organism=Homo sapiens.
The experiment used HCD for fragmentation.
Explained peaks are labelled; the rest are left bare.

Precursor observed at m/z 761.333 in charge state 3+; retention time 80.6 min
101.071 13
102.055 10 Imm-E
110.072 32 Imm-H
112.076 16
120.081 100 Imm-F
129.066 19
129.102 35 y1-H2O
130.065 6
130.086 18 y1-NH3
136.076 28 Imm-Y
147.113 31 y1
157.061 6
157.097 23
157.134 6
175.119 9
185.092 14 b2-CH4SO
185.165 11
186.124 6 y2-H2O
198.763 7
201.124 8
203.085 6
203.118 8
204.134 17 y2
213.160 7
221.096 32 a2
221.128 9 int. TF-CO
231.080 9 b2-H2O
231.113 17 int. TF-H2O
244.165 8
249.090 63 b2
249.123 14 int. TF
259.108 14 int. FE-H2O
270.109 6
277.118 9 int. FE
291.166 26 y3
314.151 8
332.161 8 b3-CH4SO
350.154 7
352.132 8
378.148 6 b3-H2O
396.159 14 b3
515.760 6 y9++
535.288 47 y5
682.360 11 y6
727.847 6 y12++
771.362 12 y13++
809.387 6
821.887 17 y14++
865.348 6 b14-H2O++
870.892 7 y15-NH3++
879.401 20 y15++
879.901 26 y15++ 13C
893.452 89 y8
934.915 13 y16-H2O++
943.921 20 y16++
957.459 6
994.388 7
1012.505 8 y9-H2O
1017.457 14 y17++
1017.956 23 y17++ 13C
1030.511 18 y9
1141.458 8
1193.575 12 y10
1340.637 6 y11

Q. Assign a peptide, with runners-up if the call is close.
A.
1) M(+15.99)TFEDTSNFYHPNFPFSGK: 99%

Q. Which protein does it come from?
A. Alpha-2-macroglobulin-like protein 1 (A2ML1, A8K2U0), residues 342 to 360.